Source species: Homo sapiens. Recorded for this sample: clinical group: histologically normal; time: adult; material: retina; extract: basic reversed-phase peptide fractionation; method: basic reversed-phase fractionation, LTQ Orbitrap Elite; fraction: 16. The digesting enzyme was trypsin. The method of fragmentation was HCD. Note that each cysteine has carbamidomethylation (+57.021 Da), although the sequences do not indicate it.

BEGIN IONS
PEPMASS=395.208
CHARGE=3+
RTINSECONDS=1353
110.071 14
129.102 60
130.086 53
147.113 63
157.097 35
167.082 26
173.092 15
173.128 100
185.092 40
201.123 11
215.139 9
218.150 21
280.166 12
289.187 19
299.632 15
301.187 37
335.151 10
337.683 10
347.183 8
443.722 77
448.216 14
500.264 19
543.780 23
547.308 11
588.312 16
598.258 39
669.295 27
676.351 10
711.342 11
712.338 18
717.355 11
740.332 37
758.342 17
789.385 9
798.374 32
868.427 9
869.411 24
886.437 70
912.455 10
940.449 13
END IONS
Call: PSLPDRNDAAK
Chance of being right: 0.99
Elemental formula: C49H82N16O18; Monoisotopic mass: 1182.5993 Da; Bonds covered: 8 of 10; Protein: SURP and G-patch domain-containing protein 2 (SUGP2, Q8IX01); Residues: 725-735
Interpreted peaks: 147.113 -> y_1 | 218.150 -> y_2 | 289.187 -> y_3 | 337.683 -> y_6^2 | 789.385 -> y_7 | 886.437 -> y_8 | 443.722 -> y_8^2 | 500.264 -> y_9^2 | 543.780 -> y_10^2 | 185.092 -> b_2 | 448.216 -> b_8^2 | 129.102 -> y_1-H2O | 130.086 -> y_1-NH3 | 201.123 -> y_2-NH3 | 868.427 -> y_8-H2O | 869.411 -> y_8-NH3 | 167.082 -> b_2-H2O | 280.166 -> b_3-H2O | 157.097 -> a_2 | 598.258 -> PDRND internal | 669.295 -> PDRNDA internal